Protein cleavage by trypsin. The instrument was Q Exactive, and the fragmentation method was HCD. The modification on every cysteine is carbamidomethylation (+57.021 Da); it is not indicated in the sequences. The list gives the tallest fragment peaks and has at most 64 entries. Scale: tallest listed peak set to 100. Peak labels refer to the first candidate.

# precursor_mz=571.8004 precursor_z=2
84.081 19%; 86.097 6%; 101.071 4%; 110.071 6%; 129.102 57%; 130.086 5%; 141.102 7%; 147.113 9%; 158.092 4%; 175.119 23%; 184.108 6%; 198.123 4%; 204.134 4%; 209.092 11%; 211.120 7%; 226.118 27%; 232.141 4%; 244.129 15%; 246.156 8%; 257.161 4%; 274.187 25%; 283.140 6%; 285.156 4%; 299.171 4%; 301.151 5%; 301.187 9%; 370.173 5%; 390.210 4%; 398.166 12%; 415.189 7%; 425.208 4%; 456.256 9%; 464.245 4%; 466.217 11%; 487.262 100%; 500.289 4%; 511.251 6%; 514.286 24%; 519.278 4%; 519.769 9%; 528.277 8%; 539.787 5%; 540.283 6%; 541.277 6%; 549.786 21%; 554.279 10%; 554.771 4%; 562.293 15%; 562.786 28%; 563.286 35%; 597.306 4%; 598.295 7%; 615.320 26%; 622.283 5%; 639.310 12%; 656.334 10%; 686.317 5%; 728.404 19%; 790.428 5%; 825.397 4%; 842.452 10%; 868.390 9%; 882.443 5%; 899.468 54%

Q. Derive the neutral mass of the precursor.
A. It is 1141.586 Da, since (m/z − 1.00728) × 2 gives that value.

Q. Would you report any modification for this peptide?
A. The answer is no.

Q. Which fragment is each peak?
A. y1 (175.119) | y2 (232.141) | y4 (390.210) | y5 (487.262) | y6 (615.320) | y7 (728.404) | y8 (842.452) | y9 (899.468) | y10^2 (514.286) | b2 (244.129) | b3 (301.151) | b4 (415.189) | b5 (528.277) | b6 (656.334) | y1-NH3 (158.092) | y6-H2O (597.306) | y6-NH3 (598.295) | y9-NH3 (882.443) | b2-H2O (226.118) | b3-H2O (283.140) | b4-NH3 (398.166) | b5-NH3 (511.251) | b6-NH3 (639.310) | precursor-NH3^2 (563.286) | int GNL (285.156) | immonium K-NH3 (84.081) | immonium L/I (86.097) | immonium Q (101.071)

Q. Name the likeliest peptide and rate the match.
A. DKGNLQPGTGR 0.99

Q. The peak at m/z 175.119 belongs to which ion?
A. Identity of m/z 175.119: y1 - the last residue (R), charge 1+.

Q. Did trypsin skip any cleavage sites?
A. No cut occurred after K2, so the count is 1.